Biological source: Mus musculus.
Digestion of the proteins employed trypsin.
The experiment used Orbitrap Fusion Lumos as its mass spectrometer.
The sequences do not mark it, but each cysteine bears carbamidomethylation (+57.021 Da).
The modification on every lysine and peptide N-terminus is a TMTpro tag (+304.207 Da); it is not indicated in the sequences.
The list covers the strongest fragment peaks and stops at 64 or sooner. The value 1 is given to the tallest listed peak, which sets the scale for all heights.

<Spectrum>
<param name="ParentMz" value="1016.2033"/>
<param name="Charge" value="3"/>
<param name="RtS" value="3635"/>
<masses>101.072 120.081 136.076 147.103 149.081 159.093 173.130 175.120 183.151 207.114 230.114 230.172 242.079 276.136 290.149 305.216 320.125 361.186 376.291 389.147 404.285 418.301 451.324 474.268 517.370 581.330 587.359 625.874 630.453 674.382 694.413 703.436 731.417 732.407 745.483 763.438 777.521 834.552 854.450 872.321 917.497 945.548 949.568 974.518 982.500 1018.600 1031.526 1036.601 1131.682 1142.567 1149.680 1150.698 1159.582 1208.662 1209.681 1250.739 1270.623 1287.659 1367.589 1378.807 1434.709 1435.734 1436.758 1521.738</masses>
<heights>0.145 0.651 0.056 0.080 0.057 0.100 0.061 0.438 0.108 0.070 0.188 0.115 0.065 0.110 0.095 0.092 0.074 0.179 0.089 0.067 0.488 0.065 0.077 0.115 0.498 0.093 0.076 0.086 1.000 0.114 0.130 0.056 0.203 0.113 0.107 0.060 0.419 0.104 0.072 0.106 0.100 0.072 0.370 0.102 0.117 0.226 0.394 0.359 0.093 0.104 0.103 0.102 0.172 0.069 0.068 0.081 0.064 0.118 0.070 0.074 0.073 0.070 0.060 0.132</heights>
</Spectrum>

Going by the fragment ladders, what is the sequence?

Precursor record: m/z 1016.2033 | charge 3+ | neutral mass 3045.588 Da.

Reading the y ions from the C-terminus, with water plus a proton (19.018) as the start:
y1 175.120: +156.102 = R
y2 290.149: +115.029 = D
y3 361.186: +71.037 = A
y4 474.268: +113.082 = L/I
y5 587.359: +113.091 = L/I
y6 674.382: +87.023 = S
y7 731.417: +57.035 = G
y8 917.497: +186.080 = W
y9 974.518: +57.021 = G
y10 1031.526: +57.008 = G
y11 1159.582: +128.056 = Q
y12 1287.659: +128.077 = Q
y13 1434.709: +147.050 = F
y14 1521.738: +87.029 = S
Last y -> MH+ (whole peptide): 1524.86 = residues left unassigned

b ladder from the N-terminus, baseline proton = 1.007:
b1 404.285: +403.278 = V with the terminal +304.21
b2 517.370: +113.085 = L/I
b3 630.453: +113.083 = L/I
b4 777.521: +147.068 = F
b5 834.552: +57.031 = G
b6 949.568: +115.016 = D
b7 1036.601: +87.033 = S
b8 1149.680: +113.079 = L/I
b9 1250.739: +101.059 = T
b10 1378.807: +128.068 = Q

Joining the ladders at b 1378.807 and y 1521.738: 147.06 = F

The matched peptide is VLLFGDSITQFSFQQGGWGSLLADR, calculated mass 3045.588 Da. The mass differences alone cannot distinguish L from I.

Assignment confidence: 0.99
Explained peaks:
101.072  immonium Q
120.081  immonium F
159.093  immonium W
175.120  y1+
230.114  int. TQ
276.136  int. QF
290.149  y2+
305.216  whole tag
320.125  int. FGD
361.186  y3+
376.291  a1+
404.285  b1+
474.268  y4+
517.370  b2+
587.359  y5+
630.453  b3+
674.382  y6+
731.417  y7+
777.521  b4+
834.552  b5+
917.497  y8+
949.568  b6+
974.518  y9+
1018.600  b7-H2O+
1031.526  y10+
1036.601  b7+
1131.682  b8-H2O+
1142.567  y11-NH3+
1149.680  b8+
1159.582  y11+
1250.739  b9+
1270.623  y12-NH3+
1287.659  y12+
1378.807  b10+
1434.709  y13+
1521.738  y14+